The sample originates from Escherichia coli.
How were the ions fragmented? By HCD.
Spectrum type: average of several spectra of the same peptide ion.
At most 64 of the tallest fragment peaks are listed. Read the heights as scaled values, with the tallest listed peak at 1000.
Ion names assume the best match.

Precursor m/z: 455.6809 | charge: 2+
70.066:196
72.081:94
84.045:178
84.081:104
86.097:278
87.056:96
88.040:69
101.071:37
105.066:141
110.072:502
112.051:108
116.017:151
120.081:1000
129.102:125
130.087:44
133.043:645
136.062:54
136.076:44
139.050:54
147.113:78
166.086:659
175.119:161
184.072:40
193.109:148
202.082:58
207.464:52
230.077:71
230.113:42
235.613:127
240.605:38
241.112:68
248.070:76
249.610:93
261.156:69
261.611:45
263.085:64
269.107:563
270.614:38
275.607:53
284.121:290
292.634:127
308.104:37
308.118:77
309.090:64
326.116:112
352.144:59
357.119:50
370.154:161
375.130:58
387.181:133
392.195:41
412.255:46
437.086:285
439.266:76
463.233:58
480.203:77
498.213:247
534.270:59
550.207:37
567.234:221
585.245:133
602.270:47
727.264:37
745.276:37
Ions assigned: 84.045 -> imm(Q-17), 101.071 -> imm(Q), 110.072 -> imm(H), 120.081 -> imm(F), 133.043 -> imm(C(cam)), 166.086 -> y1, 230.113 -> internal-TQ, 240.605 -> b4-18^2, 241.112 -> a2, 248.070 -> internal-SC[+57.0215], 249.610 -> b4^2, 269.107 -> b2, 284.121 -> b5-18^2, 308.104 -> y2-18, 326.116 -> y2, 352.144 -> b3-18, 370.154 -> b3, 480.203 -> b4-18, 498.213 -> b4, 567.234 -> b5-18, 585.245 -> b5, 727.264 -> b6-18, 745.276 -> b6
Sequence: HMTQSC[+57.0215]F
Confidence in the match: almost certain
Not ruled out: none
Matched intensity: 59% | Bond coverage: 5 of 6 | Stretches of unproven order: H1-M2